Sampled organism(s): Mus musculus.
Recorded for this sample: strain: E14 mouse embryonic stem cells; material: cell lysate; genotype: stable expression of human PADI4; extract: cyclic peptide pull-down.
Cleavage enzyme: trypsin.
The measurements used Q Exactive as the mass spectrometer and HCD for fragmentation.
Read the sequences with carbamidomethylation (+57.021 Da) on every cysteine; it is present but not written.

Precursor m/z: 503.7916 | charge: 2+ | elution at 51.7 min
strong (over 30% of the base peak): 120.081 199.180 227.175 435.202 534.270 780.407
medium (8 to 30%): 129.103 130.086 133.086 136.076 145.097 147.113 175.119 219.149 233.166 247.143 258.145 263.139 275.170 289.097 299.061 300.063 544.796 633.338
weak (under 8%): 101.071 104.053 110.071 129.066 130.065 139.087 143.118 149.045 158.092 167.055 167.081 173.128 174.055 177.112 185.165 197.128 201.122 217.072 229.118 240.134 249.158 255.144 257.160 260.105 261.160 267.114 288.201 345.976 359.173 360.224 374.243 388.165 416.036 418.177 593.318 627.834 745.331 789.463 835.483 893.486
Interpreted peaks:
| m/z | ion |
|---|---|
| 101.07 | Imm-Q |
| 120.08 | Imm-F |
| 129.10 | y1-H2O |
| 130.09 | y1-NH3 |
| 147.11 | y1 |
| 199.18 | a2 |
| 219.15 | int FV-CO |
| 227.18 | b2 |
| 233.17 | int LF-CO |
| 247.14 | int FV |
| 257.16 | y2-H2O |
| 258.15 | y2-NH3 |
| 260.11 | int VC |
| 261.16 | int LF |
| 275.17 | y2 |
| 289.10 | int CQ |
| 359.17 | int VVC |
| 374.24 | b3 |
| 388.17 | int VCQ |
| 418.18 | y3-NH3 |
| 435.20 | y3 |
| 534.27 | y4 |
| 633.34 | y5 |
| 780.41 | y6 |
| 893.49 | y7 |
Plausible peptides:
1. LLFVVCQK 99%
Theoretical neutral mass: 1005.5681 Da
Precursor error: +0.5 ppm
Explained intensity: 68%
Order not fixed by the main ion series: none